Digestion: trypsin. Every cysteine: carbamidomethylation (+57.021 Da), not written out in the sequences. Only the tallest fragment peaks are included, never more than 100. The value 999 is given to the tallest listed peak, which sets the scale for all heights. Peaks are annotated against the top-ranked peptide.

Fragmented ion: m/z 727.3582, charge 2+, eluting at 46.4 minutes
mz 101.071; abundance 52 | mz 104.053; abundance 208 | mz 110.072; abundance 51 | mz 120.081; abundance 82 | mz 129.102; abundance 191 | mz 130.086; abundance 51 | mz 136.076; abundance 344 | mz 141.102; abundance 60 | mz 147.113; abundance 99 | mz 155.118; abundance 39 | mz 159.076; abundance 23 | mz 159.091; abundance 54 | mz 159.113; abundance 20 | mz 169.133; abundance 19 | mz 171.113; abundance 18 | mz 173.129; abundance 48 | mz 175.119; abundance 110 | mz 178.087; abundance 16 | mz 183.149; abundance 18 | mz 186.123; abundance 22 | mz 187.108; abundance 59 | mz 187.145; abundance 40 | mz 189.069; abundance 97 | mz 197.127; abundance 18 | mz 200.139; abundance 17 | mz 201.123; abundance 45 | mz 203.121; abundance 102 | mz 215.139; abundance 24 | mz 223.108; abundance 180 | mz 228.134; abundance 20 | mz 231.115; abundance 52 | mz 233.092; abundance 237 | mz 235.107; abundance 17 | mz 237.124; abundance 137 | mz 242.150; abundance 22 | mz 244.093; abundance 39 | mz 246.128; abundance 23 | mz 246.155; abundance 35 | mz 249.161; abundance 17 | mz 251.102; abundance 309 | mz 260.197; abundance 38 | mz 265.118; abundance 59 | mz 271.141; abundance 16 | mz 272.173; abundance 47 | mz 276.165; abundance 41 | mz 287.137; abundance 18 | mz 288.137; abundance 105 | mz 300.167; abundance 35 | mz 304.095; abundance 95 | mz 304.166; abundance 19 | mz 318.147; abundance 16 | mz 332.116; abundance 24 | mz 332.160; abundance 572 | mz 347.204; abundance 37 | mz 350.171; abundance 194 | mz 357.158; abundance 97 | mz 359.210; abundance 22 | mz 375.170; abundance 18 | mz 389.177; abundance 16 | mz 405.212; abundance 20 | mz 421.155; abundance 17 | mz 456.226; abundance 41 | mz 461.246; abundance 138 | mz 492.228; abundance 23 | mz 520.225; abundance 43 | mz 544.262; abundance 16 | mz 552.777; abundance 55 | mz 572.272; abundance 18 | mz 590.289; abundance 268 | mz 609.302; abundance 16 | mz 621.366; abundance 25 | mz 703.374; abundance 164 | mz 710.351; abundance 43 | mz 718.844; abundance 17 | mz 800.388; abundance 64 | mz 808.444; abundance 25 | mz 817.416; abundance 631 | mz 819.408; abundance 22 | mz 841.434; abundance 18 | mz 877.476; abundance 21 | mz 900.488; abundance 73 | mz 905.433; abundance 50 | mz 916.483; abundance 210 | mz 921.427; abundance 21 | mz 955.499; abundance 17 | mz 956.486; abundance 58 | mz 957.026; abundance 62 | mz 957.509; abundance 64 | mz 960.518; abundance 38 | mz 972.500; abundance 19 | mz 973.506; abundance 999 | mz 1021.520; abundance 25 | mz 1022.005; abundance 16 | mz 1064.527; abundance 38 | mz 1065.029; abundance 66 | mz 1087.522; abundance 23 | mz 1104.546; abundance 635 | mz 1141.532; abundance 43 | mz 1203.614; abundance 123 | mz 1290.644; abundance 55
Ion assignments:
175.119: y1 +R
246.155: y2 +A
347.204: y3 +T
461.246: y4 +N
590.289: y5 +E
703.374: y6 +I
817.416: y7 +N
916.483: y8 +V
973.506: y9 +G
1104.546: y10 +M
552.777: y10(2+)
1203.614: y11 +V
1290.644: y12 +S
251.102: b2 +YS
350.171: b3 +V
572.272: y5-H2O
800.388: y7-NH3
955.499: y9-H2O
956.486: y9-NH3
1087.522: y10-NH3
544.262: y10-NH3(2+)
233.092: b2-H2O
332.160: b3-H2O
520.225: b5-H2O
223.108: a2
718.844: prec-NH3(2+)
159.113: internal SV-CO
187.108: internal SV
189.069: internal MG
200.139: internal NI-CO
203.121: internal VM-CO
228.134: internal NI
231.115: internal VM
244.093: internal EN
271.141: internal GVN
287.137: internal NTA
288.137: internal VMG
318.147: internal SVM
375.170: internal SVMG
104.053: Imm-M
136.076: Imm-Y
Sequence: YSVMGVNIENTAR
Estimated confidence: near certain
Lower-ranked matches: n/a
PTMs: none
Molecular formula: C61H100N18O21S
Monoisotopic mass: 1452.7031 Da
Mass error: -0.9 ppm
Matched intensity: 72%
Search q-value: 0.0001
Observed mass: 1452.702 Da
Stretches of unproven order: none